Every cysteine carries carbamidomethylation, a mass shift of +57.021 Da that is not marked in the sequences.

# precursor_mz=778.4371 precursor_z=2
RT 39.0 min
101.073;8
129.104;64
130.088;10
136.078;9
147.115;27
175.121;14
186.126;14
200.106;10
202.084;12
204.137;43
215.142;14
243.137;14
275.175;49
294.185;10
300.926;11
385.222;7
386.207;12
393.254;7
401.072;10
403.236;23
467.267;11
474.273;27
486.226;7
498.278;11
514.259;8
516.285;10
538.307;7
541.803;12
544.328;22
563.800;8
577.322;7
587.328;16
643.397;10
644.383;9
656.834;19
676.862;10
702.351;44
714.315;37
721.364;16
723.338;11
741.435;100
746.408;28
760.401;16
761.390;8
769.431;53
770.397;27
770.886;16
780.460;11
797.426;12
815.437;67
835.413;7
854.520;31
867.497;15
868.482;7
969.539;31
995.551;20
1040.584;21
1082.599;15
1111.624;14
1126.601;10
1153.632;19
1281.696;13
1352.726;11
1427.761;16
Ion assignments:
mz,ion
101.07,immonium Q
129.10,y1-H2O
130.09,y1-NH3
147.12,y1
186.13,b2
200.11,int. AQ
204.14,y2
275.18,y3
385.22,y4-H2O
386.21,y4-NH3
403.24,y4
467.27,int. PGLAQ
474.27,y5
498.28,b6-H2O
516.29,b6
538.31,int. PGLAQA
541.80,b12^2
577.32,b13^2
587.33,b7
644.38,y7
702.35,b8
741.44,y8
769.43,precursor-H2O^2
797.43,b9-H2O
815.44,b9
854.52,y9
1040.58,y11
1082.60,b12
1111.62,y12
1153.63,b13
1281.70,b14
1352.73,b15
1427.76,y16
Proposed sequence: KGTGTAADIPGLAQAGK
Match confidence: 99%
Modifications: none
Chemical formula: C66H114N20O23
Monoisotopic mass: 1554.8366 Da
Matched intensity: 64%
Backbone bonds with an ion: 13 of 16
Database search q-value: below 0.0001
Protein: Peptidoglycan glycosyltransferase (CKN69_10375, A0A7Z8CZ41)
Residues the ladder does not order: T3-T5, G11-L12

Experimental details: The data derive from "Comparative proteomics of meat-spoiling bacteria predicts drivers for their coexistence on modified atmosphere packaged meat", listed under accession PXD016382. Conditions of this sample: material: bacterial cells; medium: meat simulation medium; time: exponential growth phase. The proteins underwent trypsin digestion. The measurements used Q Exactive HF-X as the mass spectrometer and HCD for fragmentation.